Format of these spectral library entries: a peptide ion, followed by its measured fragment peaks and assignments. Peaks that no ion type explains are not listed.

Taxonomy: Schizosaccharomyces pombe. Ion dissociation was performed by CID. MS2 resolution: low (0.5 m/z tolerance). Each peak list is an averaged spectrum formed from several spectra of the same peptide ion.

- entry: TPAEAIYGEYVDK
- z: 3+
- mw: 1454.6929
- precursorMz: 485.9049
#m/z (Th);Abundance;annotation
355.90;17;y6(2+)
361.30;9;y3
373.90;9;b7(2+)
402.40;9;b8(2+)
437.40;100;y7(2+)
524.30;28;y4
525.30;5;y4 M+1
565.30;14;b6-H2O
566.30;4;b6-H2O M+1
583.30;100;b6
584.30;18;b6 M+1
597.90;8;b11(2+)
653.40;11;y5
654.60;3;y5 M+1
710.40;64;y6
711.40;15;y6 M+1
728.40;5;b7-H2O
746.40;19;b7
747.50;5;b7 M+1
785.40;8;b8-H2O
803.50;5;b8
873.50;19;y7
874.50;6;y7 M+1
932.50;6;b9
933.50;3;b9 M+1
1095.50;3;b10
Match confidence: 99%